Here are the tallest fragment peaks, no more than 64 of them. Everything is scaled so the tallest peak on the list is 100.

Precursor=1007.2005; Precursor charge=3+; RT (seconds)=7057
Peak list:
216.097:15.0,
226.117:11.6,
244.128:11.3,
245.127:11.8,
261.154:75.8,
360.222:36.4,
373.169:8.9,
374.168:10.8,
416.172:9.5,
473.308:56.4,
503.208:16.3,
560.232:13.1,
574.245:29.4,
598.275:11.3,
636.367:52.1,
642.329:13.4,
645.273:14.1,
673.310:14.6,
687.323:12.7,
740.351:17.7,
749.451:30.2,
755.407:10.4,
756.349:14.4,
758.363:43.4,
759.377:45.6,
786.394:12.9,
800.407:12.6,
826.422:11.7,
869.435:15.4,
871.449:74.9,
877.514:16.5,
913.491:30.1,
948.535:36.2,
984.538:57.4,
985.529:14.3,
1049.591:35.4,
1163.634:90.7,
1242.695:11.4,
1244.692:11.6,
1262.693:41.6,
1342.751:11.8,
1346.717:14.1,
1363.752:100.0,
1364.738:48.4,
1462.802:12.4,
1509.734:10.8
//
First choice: AASSQEALLLLGSDSNVTVNTAQLYLVNK
Reliability: 99%
Modifications: none; Formula: C131H219N35O46; Mass error: -2.5 ppm; Bonds covered: 17 of 28; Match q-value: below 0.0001; Source protein: Phosphoribosylformylglycinamidine synthase (IGS65_007835, A0AAX1K1G7); Position in protein: 97-125; Residues whose order the peaks leave open: A1-E6, L11-N16, N28-K29
Interpreted peaks: 216.097 -> internal SQ | 244.128 -> y(2)-NH3 | 261.154 -> y(2) | 360.222 -> y(3) | 373.169 -> internal LGSD | 416.172 -> internal SQEA | 473.308 -> y(4) | 574.245 -> b(6) | 636.367 -> y(5) | 645.273 -> b(7) | 740.351 -> b(8)-H2O | 749.451 -> y(6) | 758.363 -> b(8) | 871.449 -> b(9) | 877.514 -> y(7) | 948.535 -> y(8) | 984.538 -> b(10) | 1049.591 -> y(9) | 1163.634 -> y(10) | 1244.692 -> y(11)-H2O | 1262.693 -> y(11) | 1346.717 -> y(12)-NH3 | 1363.752 -> y(12) | 1462.802 -> y(13)

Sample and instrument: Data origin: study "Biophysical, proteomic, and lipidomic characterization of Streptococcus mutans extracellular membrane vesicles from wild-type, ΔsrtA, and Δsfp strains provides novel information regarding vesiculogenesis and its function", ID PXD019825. Sample organism: Streptococcus mutans serotype C. Sample conditions: material: cytoplasmic membrane; medium: Terleckyj defined medium; genotype: srtA deletion. Enzyme used for proteolysis: trypsin. Spectra from Q Exactive HF.